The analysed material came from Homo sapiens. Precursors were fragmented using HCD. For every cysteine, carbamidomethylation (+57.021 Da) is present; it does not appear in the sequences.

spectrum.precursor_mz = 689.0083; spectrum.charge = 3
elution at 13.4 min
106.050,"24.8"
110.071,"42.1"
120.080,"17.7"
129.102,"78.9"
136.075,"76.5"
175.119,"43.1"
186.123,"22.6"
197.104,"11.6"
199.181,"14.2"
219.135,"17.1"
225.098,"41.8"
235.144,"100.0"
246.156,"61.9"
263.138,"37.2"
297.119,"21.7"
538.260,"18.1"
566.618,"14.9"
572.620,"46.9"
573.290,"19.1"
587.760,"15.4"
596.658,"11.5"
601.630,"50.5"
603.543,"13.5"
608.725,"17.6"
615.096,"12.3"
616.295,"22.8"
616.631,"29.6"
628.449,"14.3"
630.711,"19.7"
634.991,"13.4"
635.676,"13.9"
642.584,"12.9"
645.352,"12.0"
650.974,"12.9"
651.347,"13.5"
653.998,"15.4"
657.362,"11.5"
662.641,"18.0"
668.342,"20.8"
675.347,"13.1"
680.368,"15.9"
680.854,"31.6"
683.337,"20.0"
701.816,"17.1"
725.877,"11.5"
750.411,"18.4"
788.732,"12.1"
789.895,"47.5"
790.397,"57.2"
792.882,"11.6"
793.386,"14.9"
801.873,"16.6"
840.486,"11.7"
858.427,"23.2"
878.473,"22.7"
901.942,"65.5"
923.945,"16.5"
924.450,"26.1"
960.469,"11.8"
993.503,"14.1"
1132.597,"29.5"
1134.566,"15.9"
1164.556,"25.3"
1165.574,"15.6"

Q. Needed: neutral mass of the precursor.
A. 2064.003 Da, found by subtracting 1.00728 from the m/z and multiplying the difference by 3.

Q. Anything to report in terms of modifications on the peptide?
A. None to report.

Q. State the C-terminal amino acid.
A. Serine, written S.

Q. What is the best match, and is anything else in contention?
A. {"YVSHGATGKGNDQVRFELS": "99%"}

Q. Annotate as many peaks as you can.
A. 106.050: y1; 219.135: y2; 651.347: y5; 750.411: y6; 878.473: y7; 993.503: y8; 1164.556: y10; 675.347: y12^2+; 725.877: y13^2+; 789.895: y15^2+; 858.427: y16^2+; 572.620: y16^3+; 901.942: y17^2+; 601.630: y17^3+; 263.138: b2; 923.945: b17^2+; 235.144: a2; 683.337: precursor-NH3^3+; 110.071: immonium H; 120.080: immonium F; 136.075: immonium Y; 790.397: y15^2+ isotope; 924.450: b17^2+ isotope